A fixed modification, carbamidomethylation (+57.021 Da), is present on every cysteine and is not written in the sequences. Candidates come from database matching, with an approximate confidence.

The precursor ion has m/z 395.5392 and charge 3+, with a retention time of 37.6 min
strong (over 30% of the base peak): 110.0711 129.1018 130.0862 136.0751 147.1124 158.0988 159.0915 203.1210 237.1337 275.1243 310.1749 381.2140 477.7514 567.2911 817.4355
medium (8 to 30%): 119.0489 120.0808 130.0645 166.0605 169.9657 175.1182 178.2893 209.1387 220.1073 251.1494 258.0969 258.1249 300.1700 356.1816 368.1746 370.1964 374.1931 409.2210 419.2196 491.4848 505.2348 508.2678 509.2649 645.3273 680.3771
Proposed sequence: MVHHLWAYK - very strong, 99%
Mods: none
Elemental formula: C57H81N15O11S
Precursor mass error: -0.3 ppm
Bond coverage: 7 of 8
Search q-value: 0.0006
Protein: Glioblastoma amplified sequence (Nipsnap2, Q7TMG8)
Location: 227-235
Protein's organism: Mus musculus
Precursor neutral mass: 1183.596 Da
Peptide ends: one end was not made by the enzyme
Stretches of unproven order: M1-V2
Peak annotations:
m/z 147.1124: y_1+ +K
m/z 310.1749: y_2+ +Y
m/z 381.2140: y_3+ +A
m/z 567.2911: y_4+ +W
m/z 680.3771: y_5+ +L
m/z 817.4355: y_6+ +H
m/z 409.2210: y_6++
m/z 477.7514: y_7++ +H
m/z 368.1746: b_3+ +MVH
m/z 505.2348: b_4+ +H
m/z 129.1018: y_1-H2O+
m/z 130.0862: y_1-NH3+
m/z 203.1210: a_2+
m/z 209.1387: internal VH-CO
m/z 237.1337: internal VH
m/z 251.1494: internal HL
m/z 258.1249: internal WA
m/z 275.1243: internal HH
m/z 300.1700: internal LW
m/z 374.1931: internal VHH
m/z 508.2678: internal HLWA
m/z 110.0711: imm H
m/z 136.0751: imm Y
m/z 159.0915: imm W

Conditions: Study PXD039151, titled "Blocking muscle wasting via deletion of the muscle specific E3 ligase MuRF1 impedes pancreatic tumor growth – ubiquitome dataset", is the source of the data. Sampled organism(s): Mus musculus. Protein cleavage by trypsin. Instrument used: Orbitrap Fusion Lumos. Fragmentation used: HCD.